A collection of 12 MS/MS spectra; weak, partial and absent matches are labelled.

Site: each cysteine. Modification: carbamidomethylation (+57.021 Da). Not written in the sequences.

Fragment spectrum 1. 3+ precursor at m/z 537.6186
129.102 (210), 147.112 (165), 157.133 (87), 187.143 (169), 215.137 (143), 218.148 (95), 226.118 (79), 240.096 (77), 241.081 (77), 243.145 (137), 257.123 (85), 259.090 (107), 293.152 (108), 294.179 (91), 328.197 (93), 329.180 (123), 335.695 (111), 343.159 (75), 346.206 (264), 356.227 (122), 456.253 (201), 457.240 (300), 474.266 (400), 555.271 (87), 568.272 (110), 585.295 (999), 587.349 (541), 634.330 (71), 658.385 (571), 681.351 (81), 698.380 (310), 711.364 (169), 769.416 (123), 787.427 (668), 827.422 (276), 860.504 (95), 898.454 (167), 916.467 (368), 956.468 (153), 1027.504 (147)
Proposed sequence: FVEQVSPIGVYTSGK
Confidence in the match: 0.60
Identified fragments: 585.295 -> b5-18; 129.102 -> y1-18; 711.364 -> y7; 147.112 -> y1; 555.271 -> y5

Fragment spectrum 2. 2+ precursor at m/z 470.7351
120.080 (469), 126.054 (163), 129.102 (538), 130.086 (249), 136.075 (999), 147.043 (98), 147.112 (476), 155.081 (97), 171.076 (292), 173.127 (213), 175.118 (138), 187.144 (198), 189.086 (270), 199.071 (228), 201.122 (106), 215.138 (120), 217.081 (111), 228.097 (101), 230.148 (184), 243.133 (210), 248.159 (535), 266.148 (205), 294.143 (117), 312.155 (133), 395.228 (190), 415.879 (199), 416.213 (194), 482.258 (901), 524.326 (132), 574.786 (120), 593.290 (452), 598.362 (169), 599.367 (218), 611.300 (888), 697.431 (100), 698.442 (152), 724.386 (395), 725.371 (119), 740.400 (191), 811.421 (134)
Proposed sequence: ESLESFTK
Confidence in the match: 0.99
Theoretical neutral mass: 939.4549 Da
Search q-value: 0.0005
Identified fragments: 482.258 -> y4; 611.300 -> y5; 129.102 -> y1-18; 248.159 -> y2; 147.112 -> y1; 120.080 -> imm F; 593.290 -> y5-18; 724.386 -> y6; 189.086 -> a2; 130.086 -> y1-17; 199.071 -> b2-18; 173.127 -> SL-28 internal; 243.133 -> LE internal; 395.228 -> y3; 230.148 -> y2-18; 811.421 -> y7; 312.155 -> b3-18; 215.138 -> LE-28 internal; 217.081 -> b2; 201.122 -> SL internal

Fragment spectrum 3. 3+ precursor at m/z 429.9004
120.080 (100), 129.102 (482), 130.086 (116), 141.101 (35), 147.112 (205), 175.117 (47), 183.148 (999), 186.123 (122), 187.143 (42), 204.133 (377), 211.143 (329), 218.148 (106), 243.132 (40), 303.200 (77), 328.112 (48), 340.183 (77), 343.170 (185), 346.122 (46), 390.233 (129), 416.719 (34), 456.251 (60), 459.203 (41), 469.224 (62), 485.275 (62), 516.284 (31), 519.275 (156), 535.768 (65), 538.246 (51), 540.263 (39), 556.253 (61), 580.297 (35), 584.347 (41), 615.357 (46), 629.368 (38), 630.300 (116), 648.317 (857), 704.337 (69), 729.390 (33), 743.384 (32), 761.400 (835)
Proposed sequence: RADIKLEEDAK
Confidence in the match: 0.90
Theoretical neutral mass: 1286.6830 Da
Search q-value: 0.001
Identified fragments: 129.102 -> y1-18; 147.112 -> y1; 343.170 -> b3; 130.086 -> y1-17; 218.148 -> y2; 704.337 -> y6; 535.768 -> b9(2+); 456.251 -> b4; 584.347 -> b5; 416.719 -> y7(2+)

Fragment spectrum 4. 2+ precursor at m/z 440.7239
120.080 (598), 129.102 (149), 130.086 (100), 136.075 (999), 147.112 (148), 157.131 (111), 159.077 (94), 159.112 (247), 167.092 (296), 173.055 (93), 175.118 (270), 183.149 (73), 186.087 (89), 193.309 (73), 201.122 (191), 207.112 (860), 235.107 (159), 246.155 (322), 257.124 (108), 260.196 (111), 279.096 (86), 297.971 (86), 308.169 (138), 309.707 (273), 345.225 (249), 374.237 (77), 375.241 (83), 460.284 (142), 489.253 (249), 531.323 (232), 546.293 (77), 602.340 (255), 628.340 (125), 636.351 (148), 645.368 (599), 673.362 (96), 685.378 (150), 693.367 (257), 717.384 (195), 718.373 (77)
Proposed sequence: YDLDNIK
Confidence in the match: 0.95
Theoretical neutral mass: 879.4338 Da
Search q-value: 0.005
Identified fragments: 136.075 -> imm Y; 602.340 -> y5; 129.102 -> y1-18; 147.112 -> y1; 260.196 -> y2; 130.086 -> y1-17; 279.096 -> b2; 374.237 -> y3

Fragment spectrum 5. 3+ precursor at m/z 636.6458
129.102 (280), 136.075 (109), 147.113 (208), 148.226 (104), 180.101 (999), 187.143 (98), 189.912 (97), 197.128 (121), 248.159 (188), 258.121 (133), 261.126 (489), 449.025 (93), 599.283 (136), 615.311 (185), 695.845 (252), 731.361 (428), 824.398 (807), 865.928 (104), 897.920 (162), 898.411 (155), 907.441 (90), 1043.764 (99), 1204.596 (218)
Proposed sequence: IM(ox)WASVDADKNNDIATK
Confidence in the match: 0.90
Theoretical neutral mass: 1906.9095 Da
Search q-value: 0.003
Identified fragments: 824.398 -> y15(2+); 261.126 -> b2; 731.361 -> y14(2+); 129.102 -> y1-18; 695.845 -> y13(2+); 1204.596 -> y11; 147.113 -> y1; 248.159 -> y2; 615.311 -> prec-64(3+); 897.920 -> y16(2+); 197.128 -> b2-64

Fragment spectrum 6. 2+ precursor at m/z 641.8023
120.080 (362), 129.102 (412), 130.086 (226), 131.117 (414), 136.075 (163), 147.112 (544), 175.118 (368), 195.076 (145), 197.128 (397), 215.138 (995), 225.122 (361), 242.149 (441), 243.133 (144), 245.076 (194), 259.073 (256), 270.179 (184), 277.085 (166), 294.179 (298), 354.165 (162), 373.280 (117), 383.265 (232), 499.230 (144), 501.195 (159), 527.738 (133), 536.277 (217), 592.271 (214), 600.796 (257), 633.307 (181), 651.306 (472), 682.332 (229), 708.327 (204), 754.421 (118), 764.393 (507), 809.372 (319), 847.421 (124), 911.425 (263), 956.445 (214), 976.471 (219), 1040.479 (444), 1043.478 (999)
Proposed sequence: EIEM(ox)LDNQFK
Confidence in the match: 0.99
Theoretical neutral mass: 1281.5911 Da
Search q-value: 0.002
Identified fragments: 215.138 -> a2; 147.112 -> y1; 764.393 -> y6; 651.306 -> y5; 1040.479 -> y8; 129.102 -> y1-18; 120.080 -> imm F; 225.122 -> b2-18; 294.179 -> y2; 911.425 -> y7; 259.073 -> EM(ox)-18 internal; 130.086 -> y1-17; 976.471 -> y8-64; 536.277 -> y4; 277.085 -> EM(ox) internal; 354.165 -> b3-18; 501.195 -> b4-18; 243.133 -> b2; 847.421 -> y7-64

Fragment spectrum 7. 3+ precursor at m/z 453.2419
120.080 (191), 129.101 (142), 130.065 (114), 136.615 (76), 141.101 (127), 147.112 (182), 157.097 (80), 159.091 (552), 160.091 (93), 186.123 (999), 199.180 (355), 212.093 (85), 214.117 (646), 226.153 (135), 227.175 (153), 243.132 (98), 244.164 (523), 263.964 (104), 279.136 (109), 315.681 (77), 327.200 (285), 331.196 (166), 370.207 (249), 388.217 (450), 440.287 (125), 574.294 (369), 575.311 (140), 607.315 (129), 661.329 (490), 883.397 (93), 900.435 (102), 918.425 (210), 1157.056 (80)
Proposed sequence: NVIIEQSWGSPK
Confidence in the match: 0.99
Theoretical neutral mass: 1356.7038 Da
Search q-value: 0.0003
Identified fragments: 186.123 -> a2; 214.117 -> b2; 159.091 -> imm W; 244.164 -> y2; 661.329 -> y6; 388.217 -> y4; 574.294 -> y5; 199.180 -> II-28 internal; 327.200 -> b3; 370.207 -> y4-18; 918.425 -> y8; 147.112 -> y1; 331.196 -> y3; 227.175 -> II internal; 129.101 -> y1-18; 226.153 -> y2-18; 440.287 -> b4; 279.136 -> y5-17(2+); 243.132 -> IE internal; 157.097 -> y3-18(2+)

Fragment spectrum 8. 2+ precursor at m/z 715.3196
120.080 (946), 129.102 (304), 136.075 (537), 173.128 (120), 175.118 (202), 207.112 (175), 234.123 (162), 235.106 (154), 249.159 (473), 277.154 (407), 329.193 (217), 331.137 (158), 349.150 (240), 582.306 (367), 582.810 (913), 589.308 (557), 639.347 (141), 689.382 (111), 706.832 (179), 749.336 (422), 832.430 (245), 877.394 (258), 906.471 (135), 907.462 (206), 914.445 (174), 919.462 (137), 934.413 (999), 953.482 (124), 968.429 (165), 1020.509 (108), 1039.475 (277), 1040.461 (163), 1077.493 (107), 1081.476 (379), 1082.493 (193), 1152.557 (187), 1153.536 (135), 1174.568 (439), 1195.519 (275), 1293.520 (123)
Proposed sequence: FSNFGQCPYGPR
Confidence in the match: 0.99
Theoretical neutral mass: 1428.6245 Da
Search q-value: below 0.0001
Identified fragments: 934.413 -> y8; 120.080 -> imm F; 589.308 -> y5; 136.075 -> imm Y; 749.336 -> y6; 1081.476 -> y9; 1195.519 -> y10; 877.394 -> y7; 349.150 -> b3; 329.193 -> y3; 175.118 -> y1; 207.112 -> a2; 331.137 -> b3-18; 235.106 -> b2

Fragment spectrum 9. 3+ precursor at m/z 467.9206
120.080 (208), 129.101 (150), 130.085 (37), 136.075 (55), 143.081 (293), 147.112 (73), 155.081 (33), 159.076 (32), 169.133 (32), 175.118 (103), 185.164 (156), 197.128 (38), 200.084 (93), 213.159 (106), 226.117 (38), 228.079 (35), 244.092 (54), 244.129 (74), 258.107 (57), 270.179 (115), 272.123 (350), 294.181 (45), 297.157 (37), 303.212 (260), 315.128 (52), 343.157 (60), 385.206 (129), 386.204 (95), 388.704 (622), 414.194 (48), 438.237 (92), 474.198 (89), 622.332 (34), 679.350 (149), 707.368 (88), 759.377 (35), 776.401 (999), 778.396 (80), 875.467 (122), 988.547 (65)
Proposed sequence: AADGVIVPGGFDKR
Confidence in the match: 0.99
Theoretical neutral mass: 1400.7412 Da
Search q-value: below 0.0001
Identified fragments: 776.401 -> y7; 388.704 -> y7(2+); 272.123 -> DGV internal; 143.081 -> b2; 303.212 -> y2; 120.080 -> imm F; 185.164 -> VI-28 internal; 679.350 -> y6; 385.206 -> DGVI internal; 875.467 -> y8; 270.179 -> GVI internal; 213.159 -> VI internal; 175.118 -> y1; 386.204 -> a5; 438.237 -> y8(2+); 474.198 -> PGGFD internal; 244.129 -> DK internal; 988.547 -> y9; 343.157 -> ADGV internal; 258.107 -> b3; 244.092 -> ADG internal; 315.128 -> b4; 414.194 -> b5; 197.128 -> VP internal; 759.377 -> y7-17; 622.332 -> y5; 155.081 -> PG internal; 169.133 -> VP-28 internal

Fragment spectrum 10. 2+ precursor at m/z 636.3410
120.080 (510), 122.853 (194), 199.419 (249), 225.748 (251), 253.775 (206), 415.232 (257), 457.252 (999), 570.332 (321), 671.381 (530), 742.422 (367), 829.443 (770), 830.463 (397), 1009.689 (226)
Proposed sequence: (pyro)-QAFLSATIPNAR
Confidence in the match: 0.90
Theoretical neutral mass: 1270.6670 Da
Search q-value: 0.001
Identified fragments: 457.252 -> y4; 829.443 -> y8; 671.381 -> y6; 120.080 -> imm F; 742.422 -> y7; 570.332 -> y5; 415.232 -> y8(2+)

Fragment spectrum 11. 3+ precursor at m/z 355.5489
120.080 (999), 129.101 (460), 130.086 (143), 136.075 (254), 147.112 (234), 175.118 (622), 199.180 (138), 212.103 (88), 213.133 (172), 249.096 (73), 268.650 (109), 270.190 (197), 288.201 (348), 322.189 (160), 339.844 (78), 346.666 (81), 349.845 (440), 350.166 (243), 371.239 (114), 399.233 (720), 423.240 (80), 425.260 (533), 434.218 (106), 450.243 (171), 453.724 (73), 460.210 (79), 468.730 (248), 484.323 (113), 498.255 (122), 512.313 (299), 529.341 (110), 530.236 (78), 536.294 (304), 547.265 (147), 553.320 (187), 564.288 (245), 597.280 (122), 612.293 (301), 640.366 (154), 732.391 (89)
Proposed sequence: RLEIQHIR
Confidence in the match: 0.99
Theoretical neutral mass: 1063.6251 Da
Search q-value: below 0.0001
Identified fragments: 399.233 -> b3; 175.118 -> y1; 425.260 -> y3; 288.201 -> y2; 536.294 -> y4-17; 512.313 -> b4; 270.190 -> b2; 553.320 -> y4; 213.133 -> y3(2+); 371.239 -> a3; 484.323 -> a4; 268.650 -> y4-17(2+)

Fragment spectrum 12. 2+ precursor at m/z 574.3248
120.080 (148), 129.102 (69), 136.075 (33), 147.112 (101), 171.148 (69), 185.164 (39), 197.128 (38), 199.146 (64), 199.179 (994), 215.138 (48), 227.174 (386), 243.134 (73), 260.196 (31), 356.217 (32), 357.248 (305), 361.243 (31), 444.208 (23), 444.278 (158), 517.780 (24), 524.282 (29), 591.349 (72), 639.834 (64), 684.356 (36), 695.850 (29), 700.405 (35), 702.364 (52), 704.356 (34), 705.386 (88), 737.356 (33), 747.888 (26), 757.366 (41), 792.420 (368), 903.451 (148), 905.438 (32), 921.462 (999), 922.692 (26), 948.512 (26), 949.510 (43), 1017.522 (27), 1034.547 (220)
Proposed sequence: LLESNFSPLK
Confidence in the match: 0.90
Theoretical neutral mass: 1146.6285 Da
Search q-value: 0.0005
Identified fragments: 921.462 -> y8; 199.179 -> a2; 227.174 -> b2; 792.420 -> y7; 357.248 -> y3; 1034.547 -> y9; 444.278 -> y4; 120.080 -> imm F; 903.451 -> y8-18; 147.112 -> y1; 705.386 -> y6; 243.134 -> LE internal; 591.349 -> y5; 129.102 -> y1-18; 215.138 -> LE-28 internal; 704.356 -> b6; 356.217 -> b3; 260.196 -> y2; 1017.522 -> y9-17; 517.780 -> y9(2+); 444.208 -> LESN internal

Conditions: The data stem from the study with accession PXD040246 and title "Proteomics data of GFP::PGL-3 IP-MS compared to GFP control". The biological material was derived from Caenorhabditis elegans. Experimental condition: material: embryos; treatment: heat stress (26 °C); extract: GFP-Trap immunoprecipitation. For digestion, trypsin was used. Instrument: Orbitrap Exploris 480 (fragmentation by HCD).